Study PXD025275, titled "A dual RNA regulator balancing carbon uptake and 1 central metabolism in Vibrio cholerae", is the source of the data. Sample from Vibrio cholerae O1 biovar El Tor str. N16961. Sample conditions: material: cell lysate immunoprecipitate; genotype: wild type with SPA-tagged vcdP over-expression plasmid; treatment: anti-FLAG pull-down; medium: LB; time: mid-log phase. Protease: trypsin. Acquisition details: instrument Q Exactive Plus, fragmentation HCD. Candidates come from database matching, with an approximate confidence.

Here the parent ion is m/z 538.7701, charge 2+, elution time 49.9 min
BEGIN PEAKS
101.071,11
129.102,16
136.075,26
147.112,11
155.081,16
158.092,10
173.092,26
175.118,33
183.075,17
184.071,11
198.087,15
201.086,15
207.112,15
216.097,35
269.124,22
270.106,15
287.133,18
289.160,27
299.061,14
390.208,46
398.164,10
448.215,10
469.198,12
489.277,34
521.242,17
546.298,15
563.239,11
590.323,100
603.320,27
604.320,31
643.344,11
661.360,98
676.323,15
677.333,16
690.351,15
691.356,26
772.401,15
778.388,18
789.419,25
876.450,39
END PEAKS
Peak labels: [(590.323, "y5"), (661.360, "y6"), (390.208, "y3"), (876.450, "y8"), (216.097, "int SQ"), (489.277, "y4"), (175.118, "y1"), (289.160, "y2"), (173.092, "a2"), (789.419, "y7"), (269.124, "int ASQ-18"), (287.133, "int ASQ"), (183.075, "b2-18"), (198.087, "int SQ-18"), (270.106, "b3-18"), (201.086, "b2"), (469.198, "b5-18"), (101.071, "immonium Q"), (643.344, "y6-18"), (398.164, "b4-18"), (158.092, "y1-17")]
Ranked matches:
#1 EASQATVTNR: confident
Elemental formula: C42H73N15O18
Theoretical neutral mass: 1075.5258 Da
Error: -0.1 ppm
Explained intensity: 66%
Cleavages seen: 8 of 9
Protein's organism: Vibrio cholerae